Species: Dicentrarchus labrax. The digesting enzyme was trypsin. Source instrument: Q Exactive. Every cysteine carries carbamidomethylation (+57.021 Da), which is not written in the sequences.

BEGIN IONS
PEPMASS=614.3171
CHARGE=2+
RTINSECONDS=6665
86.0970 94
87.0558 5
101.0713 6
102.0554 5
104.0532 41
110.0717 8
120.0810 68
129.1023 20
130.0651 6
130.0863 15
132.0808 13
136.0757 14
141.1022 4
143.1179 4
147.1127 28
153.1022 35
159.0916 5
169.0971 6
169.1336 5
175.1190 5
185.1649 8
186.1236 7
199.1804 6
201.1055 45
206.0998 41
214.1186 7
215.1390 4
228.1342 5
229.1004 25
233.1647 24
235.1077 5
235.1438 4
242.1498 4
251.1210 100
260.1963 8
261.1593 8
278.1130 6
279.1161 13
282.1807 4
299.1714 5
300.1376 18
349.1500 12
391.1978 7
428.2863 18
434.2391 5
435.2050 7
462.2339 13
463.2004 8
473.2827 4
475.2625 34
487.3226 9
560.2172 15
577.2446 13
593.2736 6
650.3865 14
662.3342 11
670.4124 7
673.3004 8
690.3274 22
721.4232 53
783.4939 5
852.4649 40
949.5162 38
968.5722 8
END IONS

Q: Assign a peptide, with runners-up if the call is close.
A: MFPMAYNLIK (prob. 0.99)

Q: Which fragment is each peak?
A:
- immonium L/I, 86.0970
- immonium N, 87.0558
- immonium M, 104.0532
- immonium F, 120.0810
- y1-H2O, 129.1023
- y1-NH3, 130.0863
- immonium Y, 136.0757
- y1, 147.1127
- internal PM-CO, 201.1055
- internal NL, 228.1342
- internal PM, 229.1004
- internal AY, 235.1077
- a2, 251.1210
- y2, 260.1963
- internal YN, 278.1130
- b2, 279.1161
- internal PMA, 300.1376
- internal AYN, 349.1500
- internal YNL, 391.1978
- internal AYNL, 462.2339
- internal PMAY, 463.2004
- y8^2, 475.2625
- y4, 487.3226
- internal PMAYN, 577.2446
- y5, 650.3865
- internal PMAYNL, 690.3274
- y6, 721.4232
- y7, 852.4649
- y8, 949.5162

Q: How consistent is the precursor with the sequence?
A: Theoretical m/z 614.3169; mass error +0.4 ppm.

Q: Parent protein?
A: SEC14-like protein 2 (sec14l7, A0A8C4DZT9), residues 198 to 207.

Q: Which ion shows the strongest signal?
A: m/z 251.1210 is due to a2, that is, the first 2 residues (MF), charge 1+, minus CO.

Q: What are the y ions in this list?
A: y1, y2, y4, y5, y6, y7 and y8.